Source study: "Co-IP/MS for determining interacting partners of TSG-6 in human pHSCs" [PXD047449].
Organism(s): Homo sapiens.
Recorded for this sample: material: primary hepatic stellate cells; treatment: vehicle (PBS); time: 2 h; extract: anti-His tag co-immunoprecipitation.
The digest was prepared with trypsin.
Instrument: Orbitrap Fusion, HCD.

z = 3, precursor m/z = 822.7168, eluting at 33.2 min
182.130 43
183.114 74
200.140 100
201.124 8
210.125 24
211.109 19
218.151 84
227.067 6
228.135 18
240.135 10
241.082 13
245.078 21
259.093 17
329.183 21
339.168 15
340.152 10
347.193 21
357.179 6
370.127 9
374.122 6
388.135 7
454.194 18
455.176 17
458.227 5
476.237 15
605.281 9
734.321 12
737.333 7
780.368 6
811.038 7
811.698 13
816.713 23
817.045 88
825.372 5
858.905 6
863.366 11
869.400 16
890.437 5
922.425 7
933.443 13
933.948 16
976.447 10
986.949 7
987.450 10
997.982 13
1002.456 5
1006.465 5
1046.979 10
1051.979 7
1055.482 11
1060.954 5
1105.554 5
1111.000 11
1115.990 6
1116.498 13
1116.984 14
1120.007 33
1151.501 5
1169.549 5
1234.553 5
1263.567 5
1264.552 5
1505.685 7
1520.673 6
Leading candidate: QVEDEKNSFREQLEEEEEAK (0.99)
PTMs: none | Calculated monoisotopic mass: 2465.1194 Da | Mass error: +3.7 ppm | Matched intensity: 78% | Source protein: Myosin-9 (MYH9, P35579) | Position in protein: 1333-1352 | Taxon: Homo sapiens | Neutral mass: 2465.129 Da | Order not shown by the fragments: N7-Q12, A19-K20
Assigned peaks:
y2+ +AK: 218.151
y3+ +E: 347.193
y4+ +E: 476.237
y5+ +E: 605.281
y6+ +E: 734.321
y7+ +E: 863.366
y8+ +L: 976.447
y14++: 869.400
y15++ +K: 933.443
y16++ +E: 997.982
y17++ +D: 1055.482
y18++ +E: 1120.007
y19++ +V: 1169.549
b2+ +QV: 228.135
b3+ +E: 357.179
y2-NH3+: 201.124
y4-H2O+: 458.227
y17-NH3++: 1046.979
y18-H2O++: 1111.000
b2-H2O+: 210.125
b2-NH3+: 211.109
b3-H2O+: 339.168
b3-NH3+: 340.152
b4-H2O+: 454.194
b4-NH3+: 455.176
b7-H2O+: 825.372
b12-NH3++: 737.333
b15-H2O++: 922.425
b16-H2O++: 986.949
b16-NH3++: 987.450
b17-NH3++: 1051.979
b18-H2O++: 1115.990
b18-NH3++: 1116.498
b19-H2O++: 1151.501
a2+: 200.140
a3+: 329.183
precursor-H2O+++: 816.713
precursor-NH3+++: 817.045
internal-ED-H2O: 227.067
internal-EE-H2O: 241.082
internal-ED: 245.078
internal-EE: 259.093
internal-EEE-H2O: 370.127
internal-EDE: 374.122
internal-EEE: 388.135
y15++ isotope: 933.948